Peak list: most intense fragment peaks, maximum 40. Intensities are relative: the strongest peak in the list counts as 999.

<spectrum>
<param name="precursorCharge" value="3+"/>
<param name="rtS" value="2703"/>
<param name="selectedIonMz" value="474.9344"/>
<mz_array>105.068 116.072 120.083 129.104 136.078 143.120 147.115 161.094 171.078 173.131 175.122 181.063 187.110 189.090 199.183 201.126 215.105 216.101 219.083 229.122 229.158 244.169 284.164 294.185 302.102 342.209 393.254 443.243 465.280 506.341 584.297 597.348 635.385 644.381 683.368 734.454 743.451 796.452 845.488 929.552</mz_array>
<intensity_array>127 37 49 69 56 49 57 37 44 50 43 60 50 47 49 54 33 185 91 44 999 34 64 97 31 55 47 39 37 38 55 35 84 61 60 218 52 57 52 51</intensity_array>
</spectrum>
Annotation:
175.122,y1 +R
584.297,y5
683.368,y6 +V
796.452,y7 +I
215.105,b2 +VD
187.110,a2
Plausible peptides:
#1 VDADLIIVGAH(+57.02)SR - 35%

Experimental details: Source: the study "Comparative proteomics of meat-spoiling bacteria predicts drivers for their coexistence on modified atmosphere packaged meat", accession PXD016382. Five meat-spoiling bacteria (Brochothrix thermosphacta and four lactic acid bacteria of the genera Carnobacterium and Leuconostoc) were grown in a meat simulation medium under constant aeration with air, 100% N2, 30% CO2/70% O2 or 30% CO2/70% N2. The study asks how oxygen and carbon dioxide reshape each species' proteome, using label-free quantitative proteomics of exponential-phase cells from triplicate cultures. Recorded for this sample: material: bacterial cells; medium: meat simulation medium; time: exponential growth phase. Digested with trypsin. Acquisition details: instrument Q Exactive HF-X, fragmentation HCD.